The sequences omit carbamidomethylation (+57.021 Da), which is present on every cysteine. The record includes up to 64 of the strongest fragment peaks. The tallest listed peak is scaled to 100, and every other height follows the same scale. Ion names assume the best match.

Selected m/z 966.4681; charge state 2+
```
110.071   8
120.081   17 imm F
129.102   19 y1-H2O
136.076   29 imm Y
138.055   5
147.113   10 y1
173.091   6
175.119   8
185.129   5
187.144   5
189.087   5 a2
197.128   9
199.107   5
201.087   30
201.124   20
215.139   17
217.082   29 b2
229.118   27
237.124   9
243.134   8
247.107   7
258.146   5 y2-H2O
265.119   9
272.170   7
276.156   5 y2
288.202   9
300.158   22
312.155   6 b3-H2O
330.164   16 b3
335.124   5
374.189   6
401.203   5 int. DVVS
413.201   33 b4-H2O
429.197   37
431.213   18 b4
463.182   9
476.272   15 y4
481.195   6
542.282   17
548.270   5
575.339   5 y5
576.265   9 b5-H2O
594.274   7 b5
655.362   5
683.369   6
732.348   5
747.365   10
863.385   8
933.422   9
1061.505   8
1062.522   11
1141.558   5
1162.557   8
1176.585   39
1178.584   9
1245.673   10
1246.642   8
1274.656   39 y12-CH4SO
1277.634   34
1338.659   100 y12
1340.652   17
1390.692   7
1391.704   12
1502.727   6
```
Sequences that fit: {"TDITYPTGFM(ox)DVVSIEK": 0.99}
PTMs: oxidation on M10
Mass error: -0.9 ppm
Bond coverage: 8 of 16
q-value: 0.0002
Protein: Small ribosomal subunit protein eS4 (rps4x, Q642H9)
Location: 78-94
Taxon: Danio rerio
Order not shown by the fragments: T1-D2, P6-V12, S14-I15

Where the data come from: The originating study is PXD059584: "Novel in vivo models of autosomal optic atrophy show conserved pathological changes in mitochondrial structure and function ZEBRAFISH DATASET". Taxonomy: Danio rerio. Sample conditions: material: larval heads. The digesting enzyme was trypsin. The experiment used Q Exactive as its mass spectrometer. Charge deconvolution was applied to those fragments whose charge was readable.